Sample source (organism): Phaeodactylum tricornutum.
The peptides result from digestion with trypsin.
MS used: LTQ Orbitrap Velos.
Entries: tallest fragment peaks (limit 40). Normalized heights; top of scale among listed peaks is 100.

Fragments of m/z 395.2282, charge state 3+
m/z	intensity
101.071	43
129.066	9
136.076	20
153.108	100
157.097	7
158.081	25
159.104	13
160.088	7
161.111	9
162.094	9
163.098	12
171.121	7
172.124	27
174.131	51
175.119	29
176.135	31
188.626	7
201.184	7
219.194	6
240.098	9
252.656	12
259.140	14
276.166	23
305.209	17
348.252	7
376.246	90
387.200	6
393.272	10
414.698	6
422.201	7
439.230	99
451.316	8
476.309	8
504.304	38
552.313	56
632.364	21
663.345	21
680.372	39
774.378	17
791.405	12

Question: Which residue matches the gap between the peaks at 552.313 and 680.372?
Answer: The difference is 128.059, which corresponds to glutamine (Q), residue mass 128.059.

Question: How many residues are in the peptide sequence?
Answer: It contains 7 residues.

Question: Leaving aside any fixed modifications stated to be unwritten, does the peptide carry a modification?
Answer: Yep: an iTRAQ 8-plex tag on the N-terminus.

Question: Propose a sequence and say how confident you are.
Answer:
- (itraq8)-AQQIYTR - secure, 99%

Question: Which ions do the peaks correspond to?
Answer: 101.071: immonium Q, 136.076: immonium Y, 175.119: y1, 259.140: y2-NH3, 276.166: y2, 348.252: a1, 376.246: b1, 422.201: y3-NH3, 439.230: y3, 476.309: a2, 504.304: b2, 552.313: y4, 632.364: b3, 663.345: y5-NH3, 680.372: y5, 791.405: y6-NH3

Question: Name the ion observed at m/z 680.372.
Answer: m/z 680.372 is due to y5, that is, the last 5 residues (QIYTR), charge 1+.

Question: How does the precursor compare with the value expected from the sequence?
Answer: With a calculated m/z of 395.2294, the error comes to -3.0 ppm.

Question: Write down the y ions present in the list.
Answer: y1, y2, y3, y4 and y5.

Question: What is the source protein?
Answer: 40S ribosomal protein S25 (PTTT1_LOCUS7394, A0A8J9X164), residues 97 to 103.